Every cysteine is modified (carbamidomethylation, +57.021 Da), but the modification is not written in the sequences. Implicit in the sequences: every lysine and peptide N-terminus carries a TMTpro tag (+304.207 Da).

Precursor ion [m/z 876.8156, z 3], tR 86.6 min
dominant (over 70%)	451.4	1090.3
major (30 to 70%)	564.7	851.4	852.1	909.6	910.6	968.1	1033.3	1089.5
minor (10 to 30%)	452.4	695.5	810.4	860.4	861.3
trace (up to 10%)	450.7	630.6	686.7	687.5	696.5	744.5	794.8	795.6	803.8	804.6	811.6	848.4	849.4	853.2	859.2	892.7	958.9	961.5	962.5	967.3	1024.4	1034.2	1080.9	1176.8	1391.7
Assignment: DAEEVISQTIDTIVDMIK (fairly high, 90%)
Modifications: only the fixed ones | Matched intensity: 47% | Organism: Mus musculus | Neutral mass: 2627.425 Da | Stretches of unproven order: D1-V5, S7-Q8, T9-I13
Peaks accounted for: {"451.4": "y1", "452.4": "y1 iso1", "630.6": "b9-H2O++", "695.5": "y3", "696.5": "y3 iso1", "744.5": "b11-H2O++", "794.8": "b12-H2O++", "810.4": "y4", "848.4": "b5", "851.4": "b13-H2O++", "860.4": "b13++", "909.6": "y5", "961.5": "b6", "962.5": "b6 iso1", "967.3": "b15++", "1033.3": "b16++", "1089.5": "b17++", "1176.8": "b8"}

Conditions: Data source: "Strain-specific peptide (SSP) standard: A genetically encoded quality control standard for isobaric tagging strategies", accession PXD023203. Sample: Mus musculus. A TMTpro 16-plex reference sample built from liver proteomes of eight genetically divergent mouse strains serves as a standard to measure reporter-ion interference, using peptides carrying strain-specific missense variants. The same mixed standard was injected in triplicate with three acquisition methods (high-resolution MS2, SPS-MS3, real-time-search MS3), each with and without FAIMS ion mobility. Sample conditions: material: liver; mixed channels: liver from 8 mouse strains (129S1/SvImJ, A/J, C57BL/6J, CAST/EiJ, NOD/ShiLtJ, NZO/HlLtJ, PWK/PhJ, WSB/EiJ). Proteins were cut into peptides with trypsin. The fragmentation method was CID, and the measurements were made on Orbitrap Eclipse. Expect fragment mass errors of up to 0.5 m/z.